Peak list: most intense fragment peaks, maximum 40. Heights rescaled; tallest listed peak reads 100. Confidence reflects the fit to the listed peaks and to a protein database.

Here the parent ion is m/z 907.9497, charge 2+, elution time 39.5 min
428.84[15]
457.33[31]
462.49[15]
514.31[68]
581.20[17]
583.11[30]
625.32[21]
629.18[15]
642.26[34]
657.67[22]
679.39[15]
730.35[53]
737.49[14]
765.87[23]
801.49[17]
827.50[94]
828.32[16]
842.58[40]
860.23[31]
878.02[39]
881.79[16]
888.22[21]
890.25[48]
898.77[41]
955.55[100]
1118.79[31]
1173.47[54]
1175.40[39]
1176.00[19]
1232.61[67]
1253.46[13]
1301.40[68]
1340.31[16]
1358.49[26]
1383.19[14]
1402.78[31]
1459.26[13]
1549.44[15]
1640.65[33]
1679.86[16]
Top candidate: AAAAAGGLGGYGAGQQGPGQR
Match confidence: 0.99
Mods: none | Formula: C75H119N27O26 | Monoisotopic mass: 1813.8820 Da | Precursor error: +1.6 ppm | Share of listed intensity explained: 63% | Bonds covered: 13 of 20 | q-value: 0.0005 | Specificity: one end was not made by the enzyme
Fragment assignments: y4 at 457.33, y5 at 514.31, y6 at 642.26, y8 at 827.50, y10 at 955.55, y11 at 1118.79, y12 at 1175.40, y13 at 1232.61, y15 at 1402.78, y16^2 at 730.35, y17^2 at 765.87, y18^2 at 801.49, b8 at 583.11, b11 at 860.23, b15 at 1173.47, b17 at 1358.49, b20 at 1640.65, y6-NH3 at 625.32, b10-H2O at 679.39, y8 13C at 828.32

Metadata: Sample origin: Nephila pilipes. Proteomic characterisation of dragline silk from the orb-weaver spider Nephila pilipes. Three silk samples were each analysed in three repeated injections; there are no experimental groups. Sample conditions: material: dragline silk. Enzymatic digestion was performed using trypsin. Instrument = LTQ Orbitrap. Fragment m/z values are accurate only to about 0.5.